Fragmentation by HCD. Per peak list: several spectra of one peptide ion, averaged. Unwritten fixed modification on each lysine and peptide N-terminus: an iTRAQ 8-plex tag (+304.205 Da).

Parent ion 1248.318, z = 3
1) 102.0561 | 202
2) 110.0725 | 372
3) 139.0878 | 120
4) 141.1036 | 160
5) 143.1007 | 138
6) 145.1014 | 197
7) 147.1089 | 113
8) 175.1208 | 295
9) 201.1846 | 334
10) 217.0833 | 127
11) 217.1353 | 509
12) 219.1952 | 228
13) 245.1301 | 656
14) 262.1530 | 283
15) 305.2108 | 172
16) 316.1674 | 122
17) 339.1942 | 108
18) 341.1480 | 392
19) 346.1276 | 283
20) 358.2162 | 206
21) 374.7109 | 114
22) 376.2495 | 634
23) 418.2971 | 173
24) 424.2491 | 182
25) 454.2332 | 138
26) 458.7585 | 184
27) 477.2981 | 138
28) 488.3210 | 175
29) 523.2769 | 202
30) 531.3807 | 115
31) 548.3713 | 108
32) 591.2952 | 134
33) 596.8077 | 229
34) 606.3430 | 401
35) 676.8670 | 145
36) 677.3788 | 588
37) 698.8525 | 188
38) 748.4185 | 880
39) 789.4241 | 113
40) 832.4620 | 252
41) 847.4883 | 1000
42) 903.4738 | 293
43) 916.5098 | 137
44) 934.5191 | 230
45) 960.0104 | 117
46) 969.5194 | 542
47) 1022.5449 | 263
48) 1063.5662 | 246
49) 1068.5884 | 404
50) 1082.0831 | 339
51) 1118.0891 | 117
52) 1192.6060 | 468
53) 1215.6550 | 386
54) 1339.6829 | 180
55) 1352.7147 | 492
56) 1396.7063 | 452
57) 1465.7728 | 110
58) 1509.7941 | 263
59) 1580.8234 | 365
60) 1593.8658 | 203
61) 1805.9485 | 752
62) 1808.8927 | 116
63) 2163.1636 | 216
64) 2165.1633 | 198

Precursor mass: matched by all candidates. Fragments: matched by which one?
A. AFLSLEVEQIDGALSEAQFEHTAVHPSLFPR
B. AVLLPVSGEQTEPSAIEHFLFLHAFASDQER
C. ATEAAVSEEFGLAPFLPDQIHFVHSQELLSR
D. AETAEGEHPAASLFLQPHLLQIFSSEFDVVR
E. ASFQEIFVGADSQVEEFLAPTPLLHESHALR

Which one? C, ATEAAVSEEFGLAPFLPDQIHFVHSQELLSR. b and y ions matched in the spectrum: 2 for A, 5 for B, 28 for C, 4 for D and 3 for E.

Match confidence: confident
Peaks accounted for: 847.49: b6, 748.42: b5, 1805.95: y15, 245.13: y2-NH3, 376.25: b1, 677.38: b4, 969.52: y8, 1352.71: y11, 1192.61: b9, 1396.71: b11, 1068.59: y9, 606.34: b3, 341.15: PDQ internal, 1215.66: y10, 110.07: immonium H, 1580.82: b13, 1082.08: y18^2, 175.12: y1, 903.47: y15^2, 346.13: SEE internal, 262.15: y2, 1509.79: b12, 832.46: y7, 1063.57: b8, 934.52: b7, 2163.16: y18, 358.22: y3-NH3, 1593.87: y13, 102.06: immonium E, 1339.68: b10, 488.32: y4, 305.21: whole tag, 676.87: y11^2, 477.30: b2, 454.23: LPDQ internal, 916.51: b7-H2O, 591.30: PDQIH internal, 217.08: SE internal, 316.17: APF internal, 960.01: y16^2